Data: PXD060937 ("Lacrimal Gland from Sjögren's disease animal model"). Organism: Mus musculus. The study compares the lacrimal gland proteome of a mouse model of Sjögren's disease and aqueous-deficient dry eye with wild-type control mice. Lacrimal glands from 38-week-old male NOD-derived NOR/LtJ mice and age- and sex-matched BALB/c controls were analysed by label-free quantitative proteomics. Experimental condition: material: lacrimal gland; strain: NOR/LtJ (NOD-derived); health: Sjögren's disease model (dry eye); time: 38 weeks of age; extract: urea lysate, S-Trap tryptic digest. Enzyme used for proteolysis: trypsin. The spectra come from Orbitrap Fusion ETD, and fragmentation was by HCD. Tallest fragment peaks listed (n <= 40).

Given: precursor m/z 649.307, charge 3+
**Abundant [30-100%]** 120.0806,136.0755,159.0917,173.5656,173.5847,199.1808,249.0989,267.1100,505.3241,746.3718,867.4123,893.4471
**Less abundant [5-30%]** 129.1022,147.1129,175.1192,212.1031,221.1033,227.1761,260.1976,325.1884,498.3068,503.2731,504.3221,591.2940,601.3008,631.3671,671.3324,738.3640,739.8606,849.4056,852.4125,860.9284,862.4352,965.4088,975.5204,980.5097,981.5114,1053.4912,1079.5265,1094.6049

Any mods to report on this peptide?
Yes, the peptide has methylthio (MMTS) blocking on C10.

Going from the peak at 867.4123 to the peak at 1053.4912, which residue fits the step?
The gap comes to 186.0789. The residue that fits is tryptophan (W), residue mass 186.0793.

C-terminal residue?
Lysine [K].

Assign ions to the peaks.
y(1) +K at 147.1129 | y(2) +L at 260.1976 | y(4) +HT at 498.3068 | y(6) +C[+45.9877]V at 746.3718 | y(7) +F at 893.4471 | y(8) +W at 1079.5265 | b(2) +EH at 267.1100 | b(5) +PNL at 591.2940 | b(6) +F at 738.3640 | b(7) +E at 867.4123 | b(8) +W at 1053.4912 | y(1)-18 at 129.1022 | b(2)-18 at 249.0989 | b(7)-18 at 849.4056 | internal-PN at 212.1031 | internal-PNL at 325.1884 | internal-PNLFE at 601.3008 | imm(F) at 120.0806 | imm(W) at 159.0917

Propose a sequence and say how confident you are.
{"EHPNLFEWFC[+45.9877]VHTLK": "99%"}

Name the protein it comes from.
Protein disulfide isomerase Creld2 (Creld2, Q9CYA0), residues 109 to 123.

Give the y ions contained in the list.
y1, y2, y4, y6, y7 and y8.